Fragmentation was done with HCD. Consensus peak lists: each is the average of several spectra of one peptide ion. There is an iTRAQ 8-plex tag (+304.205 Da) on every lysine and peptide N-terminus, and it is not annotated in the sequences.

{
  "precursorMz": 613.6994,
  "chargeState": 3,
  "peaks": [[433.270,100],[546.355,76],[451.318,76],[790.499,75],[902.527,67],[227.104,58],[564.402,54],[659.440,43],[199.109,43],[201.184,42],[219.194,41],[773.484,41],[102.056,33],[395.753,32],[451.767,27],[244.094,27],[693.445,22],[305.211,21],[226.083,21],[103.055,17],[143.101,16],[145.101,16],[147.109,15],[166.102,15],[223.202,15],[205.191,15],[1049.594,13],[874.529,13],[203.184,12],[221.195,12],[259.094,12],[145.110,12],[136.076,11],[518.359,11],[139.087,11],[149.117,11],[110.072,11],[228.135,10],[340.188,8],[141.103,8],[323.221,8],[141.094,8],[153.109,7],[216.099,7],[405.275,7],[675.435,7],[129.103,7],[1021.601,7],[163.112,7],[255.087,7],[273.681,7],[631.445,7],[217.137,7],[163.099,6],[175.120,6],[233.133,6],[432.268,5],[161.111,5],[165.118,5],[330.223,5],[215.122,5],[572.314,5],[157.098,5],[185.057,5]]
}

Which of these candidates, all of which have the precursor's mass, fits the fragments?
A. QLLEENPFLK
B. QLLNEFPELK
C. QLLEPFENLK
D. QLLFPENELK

Select B (QLLNEFPELK). Matched ions (b and y): 5 for A, 11 for B, 5 for C and 6 for D.

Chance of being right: 99%
Explained peaks: 433.270: b1; 546.355: b2; 451.318: y1; 790.499: y4; 902.527: b5; 227.104: int PE; 564.402: y2; 659.440: b3; 199.109: int PE-CO; 773.484: b4; 102.056: imm E; 395.753: y4(2+); 244.094: int NE; 693.445: y3; 305.211: intact tag; 226.083: int NE-H2O; 1049.594: b6; 874.529: a5; 518.359: a2; 228.135: int LN; 340.188: int PEL; 216.099: int NE-CO; 405.275: a1; 675.435: y3-H2O; 1021.601: a6; 631.445: a3